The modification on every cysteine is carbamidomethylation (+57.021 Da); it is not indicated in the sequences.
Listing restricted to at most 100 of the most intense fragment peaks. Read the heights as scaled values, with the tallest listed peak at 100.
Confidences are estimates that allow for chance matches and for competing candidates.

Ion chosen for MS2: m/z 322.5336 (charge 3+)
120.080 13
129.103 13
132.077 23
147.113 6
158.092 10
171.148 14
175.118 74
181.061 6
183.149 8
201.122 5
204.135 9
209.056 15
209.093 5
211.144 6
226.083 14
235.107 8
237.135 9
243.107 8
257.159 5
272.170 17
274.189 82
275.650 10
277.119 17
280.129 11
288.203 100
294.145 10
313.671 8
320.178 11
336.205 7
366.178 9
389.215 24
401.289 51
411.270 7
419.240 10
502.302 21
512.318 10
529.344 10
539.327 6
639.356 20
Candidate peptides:
* KVVHLDVR	99%
Calculated mass: 964.5818 Da; Precursor error: -2.9 ppm; Intensity explained: 39%; Cleavages seen: 5 of 7; Protein's organism: Rattus norvegicus; Measured neutral mass: 964.579 Da
Peak assignments: 158.09 y1-NH3, 175.12 y1, 211.14 b2-NH3, 257.16 y2-NH3, 274.19 y2, 320.18 y5^2, 336.21 internal-VVH, 366.18 internal-HLD, 389.22 y3, 502.30 y4, 639.36 y5

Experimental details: The sample is from Rattus norvegicus. Cleavage enzyme: trypsin. Data acquired on Q Exactive.